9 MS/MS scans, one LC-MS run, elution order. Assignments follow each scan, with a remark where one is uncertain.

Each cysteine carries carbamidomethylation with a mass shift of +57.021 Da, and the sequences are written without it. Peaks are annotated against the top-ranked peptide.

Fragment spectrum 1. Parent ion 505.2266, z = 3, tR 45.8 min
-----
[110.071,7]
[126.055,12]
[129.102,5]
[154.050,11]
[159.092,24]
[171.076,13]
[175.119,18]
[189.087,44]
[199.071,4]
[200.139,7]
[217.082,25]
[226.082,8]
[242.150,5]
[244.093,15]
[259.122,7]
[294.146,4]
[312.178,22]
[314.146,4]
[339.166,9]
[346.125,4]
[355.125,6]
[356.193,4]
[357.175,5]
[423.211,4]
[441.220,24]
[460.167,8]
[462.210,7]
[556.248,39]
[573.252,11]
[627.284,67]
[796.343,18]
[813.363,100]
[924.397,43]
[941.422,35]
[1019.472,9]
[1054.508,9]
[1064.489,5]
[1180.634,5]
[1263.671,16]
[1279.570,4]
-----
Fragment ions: y1+ +R = 175.12 | y2+ +H = 312.18 | y3+ +E = 441.22 | y4+ +D = 556.25 | y5+ +A = 627.28 | y5++ = 314.15 | y6+ +W = 813.36 | y7+ +Q = 941.42 | y8+ +L = 1054.51 | b2+ +SE = 217.08 | b3+ +E = 346.13 | b4+ +N = 460.17 | b5+ +L = 573.25 | y3-H2O+ = 423.21 | y6-NH3+ = 796.34 | y7-NH3+ = 924.40 | y7-H2O++ = 462.21 | b2-H2O+ = 199.07 | a2+ = 189.09 | internal EN-H2O = 226.08 | internal LQ = 242.15 | internal EN = 244.09 | internal ENL-H2O = 339.17 | internal NLQ = 356.19 | internal ENL = 357.18 | immonium H = 110.07 | immonium W = 159.09
Peptide: SEENLQWADEHR 0.99
Modified residues: none

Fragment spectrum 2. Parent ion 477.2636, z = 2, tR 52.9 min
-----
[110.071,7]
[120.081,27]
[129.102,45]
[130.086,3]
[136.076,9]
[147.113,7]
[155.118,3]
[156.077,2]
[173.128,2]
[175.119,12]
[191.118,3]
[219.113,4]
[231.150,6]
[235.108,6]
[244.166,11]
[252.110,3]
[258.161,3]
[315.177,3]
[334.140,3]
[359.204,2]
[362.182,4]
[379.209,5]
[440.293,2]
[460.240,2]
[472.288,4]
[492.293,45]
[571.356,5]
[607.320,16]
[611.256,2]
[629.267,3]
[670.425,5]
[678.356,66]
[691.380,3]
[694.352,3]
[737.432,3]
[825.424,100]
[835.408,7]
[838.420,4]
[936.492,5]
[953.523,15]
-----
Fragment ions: y1+ +R = 175.12 | y3+ +GF = 379.21 | y4+ +L = 492.29 | y5+ +D = 607.32 | y6+ +A = 678.36 | y7+ +F = 825.42 | y3-NH3+ = 362.18 | b2-H2O+ = 258.16 | parent+ = 953.52 | internal FA-CO = 191.12 | internal FA = 219.11 | internal FAD = 334.14 | immonium F = 120.08
Peptide: KFADLGFR 0.99
Modified residues: none

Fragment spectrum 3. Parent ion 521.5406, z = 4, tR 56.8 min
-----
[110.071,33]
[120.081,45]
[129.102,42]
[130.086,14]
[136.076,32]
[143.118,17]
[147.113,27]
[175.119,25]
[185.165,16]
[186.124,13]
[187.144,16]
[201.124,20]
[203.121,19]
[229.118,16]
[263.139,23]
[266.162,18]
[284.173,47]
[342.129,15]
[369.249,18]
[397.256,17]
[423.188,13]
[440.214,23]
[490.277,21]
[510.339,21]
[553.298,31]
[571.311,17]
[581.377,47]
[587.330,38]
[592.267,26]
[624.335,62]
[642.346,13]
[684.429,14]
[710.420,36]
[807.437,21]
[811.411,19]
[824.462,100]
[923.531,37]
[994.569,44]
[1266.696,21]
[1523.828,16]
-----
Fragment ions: y1+ +R = 175.12 | y4+ +FAP = 490.28 | y5+ +P = 587.33 | y11+ = 1266.70 | y13+ +EK = 1523.83 | immonium F = 120.08
Peptide: M[Oxidation]LSVIEKPRPELSPFAPR 0.90
Modified residues: oxidation on M1
Probable second peptide in the scan: QTEVLAVNEALIHK/3 at m/z 522.29, with y1+ = 147.11 | y2+ = 284.17 | y3+ = 397.26 | y4+ = 510.34 | b5+ = 571.31 | y5+ = 581.38 | b6+ = 642.35 | y6+ = 710.42 | y7+ = 824.46 | y8+ = 923.53 | y9+ = 994.57

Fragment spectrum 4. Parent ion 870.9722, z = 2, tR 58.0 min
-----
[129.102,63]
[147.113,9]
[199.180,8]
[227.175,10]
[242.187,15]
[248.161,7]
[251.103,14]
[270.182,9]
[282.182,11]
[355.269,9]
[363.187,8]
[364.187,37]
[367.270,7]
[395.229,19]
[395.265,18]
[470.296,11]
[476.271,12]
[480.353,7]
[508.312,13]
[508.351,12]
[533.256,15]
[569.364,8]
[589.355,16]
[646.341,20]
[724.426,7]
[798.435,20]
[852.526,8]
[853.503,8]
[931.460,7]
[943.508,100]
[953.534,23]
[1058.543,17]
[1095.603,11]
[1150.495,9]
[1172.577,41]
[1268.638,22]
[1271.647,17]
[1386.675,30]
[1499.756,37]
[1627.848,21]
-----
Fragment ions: y1+ +K = 147.11 | y4+ +EQE = 533.26 | y5+ +L = 646.34 | y8+ +PSI = 943.51 | y9+ +D = 1058.54 | y10+ +N = 1172.58 | y11+ +V = 1271.65 | y12+ +D = 1386.68 | y13+ +L = 1499.76 | y14+ +K = 1627.85 | b2+ +LK = 242.19 | b3+ +L = 355.27 | b4+ +D = 470.30 | b5+ +V = 569.36 | b7+ +ND = 798.44 | b10+ +PSI = 1095.60 | y1-H2O+ = 129.10 | internal IL-CO = 199.18 | internal IL = 227.18
Peptide: LKLDVNDPSILEQEK 0.99
Modified residues: none

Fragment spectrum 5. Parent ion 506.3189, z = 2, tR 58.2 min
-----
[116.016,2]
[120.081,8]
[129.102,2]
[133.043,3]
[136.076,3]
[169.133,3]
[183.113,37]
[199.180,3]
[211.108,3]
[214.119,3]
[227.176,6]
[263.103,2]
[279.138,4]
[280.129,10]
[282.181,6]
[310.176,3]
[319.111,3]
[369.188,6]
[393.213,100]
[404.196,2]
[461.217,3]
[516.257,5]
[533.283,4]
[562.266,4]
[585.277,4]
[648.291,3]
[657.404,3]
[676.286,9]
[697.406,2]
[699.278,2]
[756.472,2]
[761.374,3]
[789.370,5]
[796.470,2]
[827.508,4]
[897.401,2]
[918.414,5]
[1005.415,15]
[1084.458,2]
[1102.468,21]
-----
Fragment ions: y5+ = 657.40 | y6+ +V = 756.47 | y7+ +A = 827.51
Peptide: ALAVQILQR 0.90
Modified residues: none

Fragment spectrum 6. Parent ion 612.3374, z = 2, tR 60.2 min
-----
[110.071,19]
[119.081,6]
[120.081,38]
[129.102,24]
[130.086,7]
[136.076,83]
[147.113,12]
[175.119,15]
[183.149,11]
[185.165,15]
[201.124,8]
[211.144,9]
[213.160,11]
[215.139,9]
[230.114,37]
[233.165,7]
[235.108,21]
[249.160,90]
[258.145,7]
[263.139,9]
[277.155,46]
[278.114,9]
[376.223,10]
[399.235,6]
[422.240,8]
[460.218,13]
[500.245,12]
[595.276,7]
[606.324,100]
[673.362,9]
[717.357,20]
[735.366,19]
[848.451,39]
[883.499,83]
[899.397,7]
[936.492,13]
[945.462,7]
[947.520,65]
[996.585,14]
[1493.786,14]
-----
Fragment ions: y1+ +K = 147.11 | y3+ +FQ = 422.24 | y5+ +PS = 606.32 | y6+ +E = 735.37 | y7+ +L = 848.45 | y8+ +V = 947.52 | b2+ +YI = 277.16 | b3+ +V = 376.22 | y1-H2O+ = 129.10 | y1-NH3+ = 130.09 | y2-NH3+ = 258.15 | y6-H2O+ = 717.36 | a2+ = 249.16 | internal IV-CO = 185.17 | internal IV = 213.16 | internal SF = 235.11 | internal PSFQ = 460.22 | immonium F = 120.08 | immonium Y = 136.08
Peptide: YIVLEPSFQK 0.99
Modified residues: none

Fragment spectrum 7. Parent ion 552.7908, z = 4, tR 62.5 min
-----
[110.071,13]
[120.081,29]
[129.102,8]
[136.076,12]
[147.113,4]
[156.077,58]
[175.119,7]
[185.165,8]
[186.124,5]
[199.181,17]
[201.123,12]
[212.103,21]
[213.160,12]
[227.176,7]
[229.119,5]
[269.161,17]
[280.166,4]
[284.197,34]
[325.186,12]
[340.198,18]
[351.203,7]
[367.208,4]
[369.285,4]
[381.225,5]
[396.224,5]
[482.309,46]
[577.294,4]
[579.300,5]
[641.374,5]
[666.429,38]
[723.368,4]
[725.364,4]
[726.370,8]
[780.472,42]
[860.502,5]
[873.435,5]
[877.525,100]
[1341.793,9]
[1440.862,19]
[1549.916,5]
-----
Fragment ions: y1+ +K = 147.11 | y3+ +PH = 381.23 | b6+ = 641.37 | y1-H2O+ = 129.10 | y9-NH3++ = 579.30 | b2-NH3++ = 120.08 | b3-NH3+ = 367.21 | immonium H = 110.07 | immonium Y = 136.08
Peptide: VRQSVAM[Oxidation]VFQQFNLYPHK 0.60

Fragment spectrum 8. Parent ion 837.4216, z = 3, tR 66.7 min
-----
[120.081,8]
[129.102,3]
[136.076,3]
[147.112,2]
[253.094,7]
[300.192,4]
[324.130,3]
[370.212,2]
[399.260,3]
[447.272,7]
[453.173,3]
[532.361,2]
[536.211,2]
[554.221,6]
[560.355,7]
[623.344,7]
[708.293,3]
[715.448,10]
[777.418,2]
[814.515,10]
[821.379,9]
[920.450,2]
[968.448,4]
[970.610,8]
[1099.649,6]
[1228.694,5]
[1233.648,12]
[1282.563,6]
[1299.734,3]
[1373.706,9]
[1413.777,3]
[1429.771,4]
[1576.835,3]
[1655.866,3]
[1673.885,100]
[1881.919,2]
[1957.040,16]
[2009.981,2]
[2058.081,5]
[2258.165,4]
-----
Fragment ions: y1+ +K = 147.11 | y6+ = 715.45 | y7+ +V = 814.52 | y9+ +GV = 970.61 | y10+ +E = 1099.65 | y11+ +E = 1228.69 | y12+ +A = 1299.73 | y13+ +N = 1413.78 | y18+ = 1957.04 | y19+ +T = 2058.08 | y21+ +AE = 2258.17 | b2+ +DH = 253.09 | b3+ +A = 324.13 | b4+ +E = 453.17 | b5+ +T = 554.22 | b7+ +PG = 708.29 | b8+ +I = 821.38 | b9+ +F = 968.45 | b12+ +ENA = 1282.56 | y1-H2O+ = 129.10 | b5-H2O+ = 536.21 | immonium F = 120.08
Peptide: DHAETPGIFENAEEGVVGEIIRK 0.99
Modified residues: none

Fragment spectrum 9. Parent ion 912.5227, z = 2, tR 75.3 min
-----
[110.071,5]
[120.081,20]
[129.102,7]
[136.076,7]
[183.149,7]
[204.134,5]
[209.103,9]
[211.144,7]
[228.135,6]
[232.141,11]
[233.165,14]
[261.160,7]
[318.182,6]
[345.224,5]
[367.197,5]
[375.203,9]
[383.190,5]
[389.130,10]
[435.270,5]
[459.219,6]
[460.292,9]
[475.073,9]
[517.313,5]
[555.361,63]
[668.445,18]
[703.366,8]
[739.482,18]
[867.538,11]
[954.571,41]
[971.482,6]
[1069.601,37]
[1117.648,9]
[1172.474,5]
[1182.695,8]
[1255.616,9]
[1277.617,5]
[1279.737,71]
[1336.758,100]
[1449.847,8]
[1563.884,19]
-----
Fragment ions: y2+ +GR = 232.14 | y3+ +L = 345.22 | y5+ +PL = 555.36 | y6+ +L = 668.45 | y7+ +A = 739.48 | y8+ +Q = 867.54 | y9+ +S = 954.57 | y10+ +D = 1069.60 | y11+ +L = 1182.70 | y12+ +P = 1279.74 | y13+ +G = 1336.76 | y14+ +L = 1449.85 | y16+ +GG = 1563.88 | b2+ +FL = 261.16 | b3+ +G = 318.18 | b4+ +G = 375.20 | a2+ = 233.17 | internal PL-CO = 183.15 | internal PL = 211.14 | internal LGG = 228.14 | internal GPLD = 383.19 | immonium F = 120.08
Peptide: FLGGLGPLDSQALPLLGR 0.99
Modified residues: none

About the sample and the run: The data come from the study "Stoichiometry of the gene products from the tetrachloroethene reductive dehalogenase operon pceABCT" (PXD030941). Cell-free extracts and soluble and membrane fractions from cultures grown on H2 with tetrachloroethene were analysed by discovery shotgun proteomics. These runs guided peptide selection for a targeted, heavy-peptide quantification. Proteolytic enzyme: trypsin. Recorded on Orbitrap Exploris 480.